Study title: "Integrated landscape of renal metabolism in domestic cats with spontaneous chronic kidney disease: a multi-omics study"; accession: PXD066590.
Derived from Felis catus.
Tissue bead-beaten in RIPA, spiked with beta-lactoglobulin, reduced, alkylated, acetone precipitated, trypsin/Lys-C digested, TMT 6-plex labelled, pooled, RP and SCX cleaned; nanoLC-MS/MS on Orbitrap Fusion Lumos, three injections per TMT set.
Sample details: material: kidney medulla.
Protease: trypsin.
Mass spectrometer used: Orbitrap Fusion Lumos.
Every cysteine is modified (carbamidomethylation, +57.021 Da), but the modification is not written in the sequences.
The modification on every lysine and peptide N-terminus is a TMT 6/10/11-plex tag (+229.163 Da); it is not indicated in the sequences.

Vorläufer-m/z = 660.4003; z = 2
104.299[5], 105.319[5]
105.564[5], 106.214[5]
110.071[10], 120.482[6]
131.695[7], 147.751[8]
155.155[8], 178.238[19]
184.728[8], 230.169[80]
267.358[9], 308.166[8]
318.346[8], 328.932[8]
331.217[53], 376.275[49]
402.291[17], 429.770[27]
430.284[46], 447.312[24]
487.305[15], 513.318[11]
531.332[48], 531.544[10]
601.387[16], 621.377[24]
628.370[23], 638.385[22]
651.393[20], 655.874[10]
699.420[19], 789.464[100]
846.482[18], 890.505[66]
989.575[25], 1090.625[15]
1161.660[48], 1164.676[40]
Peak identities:
y1 376.275
y2 447.312
y4 621.377
y6 789.464
y7 890.505
y8 989.575
b1 331.217
b2 430.284
b3 531.332
b5 699.420
b3-H2O 513.318
a2 402.291
prec-H2O^2 651.393
intact tag 230.169
Call: TVTPASSAK (99%)
Modified residues: only the fixed ones
Monoisotopic mass: 1318.7862 Da
Matched intensity: 61%
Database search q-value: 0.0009
Protein: Dihydropyrimidinase-related protein 2 (DPYSL2, A0ABI7XY36)
Measured neutral mass: 1318.786 Da
Order taken from the database: P4-A5